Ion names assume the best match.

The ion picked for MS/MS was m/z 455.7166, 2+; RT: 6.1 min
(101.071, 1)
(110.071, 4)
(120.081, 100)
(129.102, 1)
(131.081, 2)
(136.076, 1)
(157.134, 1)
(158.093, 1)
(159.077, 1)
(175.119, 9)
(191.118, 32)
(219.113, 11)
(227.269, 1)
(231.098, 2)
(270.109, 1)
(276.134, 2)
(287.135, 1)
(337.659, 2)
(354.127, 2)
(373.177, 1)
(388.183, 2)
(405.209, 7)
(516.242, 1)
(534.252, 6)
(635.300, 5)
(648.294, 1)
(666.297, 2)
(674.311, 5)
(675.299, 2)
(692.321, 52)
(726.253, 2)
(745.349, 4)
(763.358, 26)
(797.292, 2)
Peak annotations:
  120.081 imm. F
  131.081 int GT-CO
  158.093 y1-NH3
  159.077 int GT
  175.119 y1
  191.118 a2
  219.113 b2
  231.098 int TE
  276.134 b3
  287.135 y2-NH3
  337.659 y6-H2O++
  373.177 y7-H2O++
  388.183 y3-NH3
  405.209 y3
  516.242 y4-H2O
  534.252 y4
  635.300 y5
  674.311 y6-H2O
  675.299 y6-NH3
  692.321 y6
  745.349 y7-H2O
  763.358 y7
Suggested sequence: FAGTETER [secure]
Modifications: none
Molecular formula: C38H59N11O15
Calculated mass: 909.4192 Da
Error: -0.6 ppm
Share of listed intensity explained: 93%
Bond coverage: 6 of 7
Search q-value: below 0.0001
Neutral mass: 909.419 Da
Order not shown by the fragments: T6-E7

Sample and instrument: The sample was digested using trypsin. Tandem mass spectra were obtained by HCD.